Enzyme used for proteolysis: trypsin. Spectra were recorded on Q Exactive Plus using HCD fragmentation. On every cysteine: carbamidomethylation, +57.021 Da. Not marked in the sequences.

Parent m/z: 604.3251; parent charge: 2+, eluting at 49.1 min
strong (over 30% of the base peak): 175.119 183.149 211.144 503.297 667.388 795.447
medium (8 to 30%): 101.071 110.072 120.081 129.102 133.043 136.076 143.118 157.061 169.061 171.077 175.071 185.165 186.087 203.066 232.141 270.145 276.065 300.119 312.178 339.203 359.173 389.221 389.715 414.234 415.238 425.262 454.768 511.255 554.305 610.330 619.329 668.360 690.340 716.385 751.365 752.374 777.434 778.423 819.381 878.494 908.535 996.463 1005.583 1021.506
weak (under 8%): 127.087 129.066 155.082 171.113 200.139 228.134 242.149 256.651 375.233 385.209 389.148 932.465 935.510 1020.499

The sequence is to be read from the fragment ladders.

The precursor has m/z 604.3251 and charge 2+, which gives a neutral mass of 1206.636 Da.

Series: y; read from: C-terminus; start: water plus a proton (19.018):
y1 175.119: +156.101 = R
y2 312.178: +137.059 = H
y3 425.262: +113.084 = L/I
y4 554.305: +129.043 = E
y5 667.388: +113.083 = L/I
y6 795.447: +128.059 = Q
y7 908.535: +113.088 = L/I
y8 1005.583: +97.048 = P
What is left from the last y ion to MH+: 202.06 = a gap that fits A + M, or D + S (order open)

The b series goes from the N-terminus, and its starting value is a proton (1.007):
b2 203.066: +202.059 = a gap that fits A + M, or D + S (order open)
b3 300.119: +97.053 = P

From these steps alone: [gap 202.059]PLQLELHR. Read L as L or I.

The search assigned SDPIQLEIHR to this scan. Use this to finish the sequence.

202.059 = SD (calculated 202.059)
The peptide's calculated mass is 1206.636 Da.

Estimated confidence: firm
Peak identities: 175.12: y1, 312.18: y2, 425.26: y3, 554.31: y4, 667.39: y5, 795.45: y6, 908.54: y7, 454.77: y7^2, 1005.58: y8, 503.30: y8^2, 203.07: b2, 300.12: b3, 777.43: y6-H2O, 778.42: y6-NH3, 389.22: y6-H2O^2, 389.72: y6-NH3^2, 175.07: a2, 183.15: internal-PI-CO, 211.14: internal-PI, 242.15: internal-IQ, 339.20: internal-PIQ, 101.07: imm. Q, 110.07: imm. H